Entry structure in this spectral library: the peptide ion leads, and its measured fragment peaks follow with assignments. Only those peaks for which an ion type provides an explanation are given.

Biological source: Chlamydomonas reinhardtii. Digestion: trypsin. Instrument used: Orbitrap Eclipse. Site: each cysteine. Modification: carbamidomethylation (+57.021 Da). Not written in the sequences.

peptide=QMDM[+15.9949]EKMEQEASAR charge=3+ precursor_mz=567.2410
m/z 175.119, abundance 6, label y1 / m/z 232.112, abundance 3, label a2 /
m/z 243.080, abundance 3, label b2-NH3 / m/z 246.156, abundance 5, label y2 /
m/z 322.162, abundance 4, label y6-H2O++ / m/z 333.188, abundance 13, label y3 /
m/z 404.226, abundance 23, label y4 / m/z 505.142, abundance 4, label b4-NH3 /
m/z 525.256, abundance 4, label y9++ / m/z 533.268, abundance 24, label y5 /
m/z 561.238, abundance 100, label precursor-H2O+++ / m/z 589.777, abundance 4, label y10++ /
m/z 634.184, abundance 5, label b5-NH3 / m/z 644.300, abundance 4, label y6-NH3 /
m/z 661.326, abundance 16, label y6 / m/z 663.295, abundance 3, label y11++ /
m/z 663.797, abundance 3, label y11++ M+1 / m/z 688.809, abundance 5, label y12-CH4SO++ /
m/z 720.808, abundance 18, label y12++ / m/z 762.280, abundance 4, label b6-NH3 /
m/z 786.328, abundance 6, label y13++ / m/z 790.369, abundance 8, label y7 /
m/z 893.319, abundance 6, label b7-NH3 / m/z 921.409, abundance 7, label y8 /
m/z 1022.362, abundance 7, label b8-NH3
Chance of being right: 99%

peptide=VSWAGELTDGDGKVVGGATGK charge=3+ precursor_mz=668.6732
m/z 159.092, abundance 51, label imm. W / m/z 159.113, abundance 10, label a2 /
m/z 187.108, abundance 12, label b2 / m/z 204.134, abundance 5, label y2 /
m/z 230.129, abundance 6, label int(WA-CO) / m/z 246.123, abundance 6, label int(SW-CO) /
m/z 258.108, abundance 6, label int(AGE) / m/z 258.123, abundance 8, label int(WA) /
m/z 274.119, abundance 11, label int(SW) / m/z 305.182, abundance 6, label y3 /
m/z 355.176, abundance 21, label b3-H2O / m/z 373.187, abundance 12, label b3 /
m/z 444.224, abundance 11, label b4 / m/z 490.262, abundance 20, label y6 /
m/z 523.286, abundance 6, label y12++ / m/z 580.799, abundance 5, label y13++ /
m/z 589.331, abundance 15, label y7 / m/z 606.639, abundance 24, label y19+++ /
m/z 631.323, abundance 18, label y14++ / m/z 662.669, abundance 6, label precursor-H2O+++ /
m/z 678.859, abundance 4, label y15-H2O++ / m/z 687.865, abundance 23, label y15++ /
m/z 688.399, abundance 11, label y8 / m/z 752.386, abundance 15, label y16++ /
m/z 771.892, abundance 8, label y17-H2O++ / m/z 780.897, abundance 100, label y17++ /
m/z 807.910, abundance 4, label y18-NH3++ / m/z 816.415, abundance 70, label y18++ /
m/z 873.515, abundance 7, label y10 / m/z 909.455, abundance 38, label y19++ /
m/z 943.963, abundance 4, label y20-H2O++ / m/z 952.970, abundance 25, label y20++ /
m/z 1045.564, abundance 10, label y12 / m/z 1160.590, abundance 8, label y13 /
m/z 1261.637, abundance 10, label y14
Chance of being right: 99%

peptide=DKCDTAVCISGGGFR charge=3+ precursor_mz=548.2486
m/z 175.119, abundance 7, label y1 / m/z 290.645, abundance 7, label y6++ /
m/z 427.203, abundance 6, label y8++ / m/z 436.230, abundance 11, label y4 /
m/z 493.251, abundance 54, label y5 / m/z 580.284, abundance 100, label y6 /
m/z 691.271, abundance 17, label b6 / m/z 693.367, abundance 29, label y7 /
m/z 772.329, abundance 7, label b7-H2O / m/z 790.339, abundance 17, label b7 /
m/z 791.342, abundance 17, label b7 M+1 / m/z 853.398, abundance 18, label y8 /
m/z 854.401, abundance 19, label y8 M+1 / m/z 950.370, abundance 8, label b8
Chance of being right: 99%

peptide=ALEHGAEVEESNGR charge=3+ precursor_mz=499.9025
m/z 157.134, abundance 8, label a2 / m/z 229.118, abundance 7, label int(EV) /
m/z 232.140, abundance 11, label y2 / m/z 241.082, abundance 8, label int(EE-H2O) /
m/z 259.092, abundance 6, label int(EE) / m/z 337.149, abundance 7, label y6-H2O++ /
m/z 346.154, abundance 5, label y6++ / m/z 346.183, abundance 18, label y3 /
m/z 354.669, abundance 9, label b7++ / m/z 395.168, abundance 6, label int(EHGA) /
m/z 404.204, abundance 9, label b8++ / m/z 416.189, abundance 7, label y4-NH3 /
m/z 433.215, abundance 76, label y4 / m/z 468.724, abundance 11, label b9++ /
m/z 493.899, abundance 5, label precursor-H2O+++ / m/z 494.233, abundance 8, label precursor-H2O+++ M+1 /
m/z 508.251, abundance 6, label b5 / m/z 533.246, abundance 5, label b10++ /
m/z 544.248, abundance 15, label y5-H2O / m/z 562.258, abundance 98, label y5 /
m/z 579.289, abundance 17, label b6 / m/z 673.290, abundance 28, label y6-H2O /
m/z 680.336, abundance 6, label a7 / m/z 691.300, abundance 62, label y6 /
m/z 708.331, abundance 100, label b7 / m/z 789.389, abundance 5, label b8-H2O /
m/z 790.369, abundance 5, label y7 / m/z 807.399, abundance 53, label b8 /
m/z 936.441, abundance 22, label b9
Chance of being right: 99%

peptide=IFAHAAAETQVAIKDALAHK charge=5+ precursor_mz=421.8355
m/z 209.103, abundance 44, label int(AH) / m/z 230.113, abundance 26, label int(TQ) /
m/z 233.165, abundance 24, label a2 / m/z 266.161, abundance 26, label y2-H2O /
m/z 284.172, abundance 27, label y2 / m/z 355.209, abundance 32, label y3 /
m/z 356.172, abundance 18, label int(FAH) / m/z 382.722, abundance 16, label y7-H2O++ /
m/z 391.729, abundance 38, label y7++ / m/z 448.271, abundance 29, label y8++ /
m/z 483.791, abundance 100, label y9++ / m/z 533.325, abundance 86, label y10++ /
m/z 539.330, abundance 17, label y5 / m/z 588.842, abundance 20, label y11-NH3++ /
m/z 597.352, abundance 17, label y11++ / m/z 647.880, abundance 25, label y12++ /
m/z 654.358, abundance 53, label y6 / m/z 682.369, abundance 22, label b7 /
m/z 782.452, abundance 56, label y7 / m/z 811.411, abundance 36, label b8
Chance of being right: 99%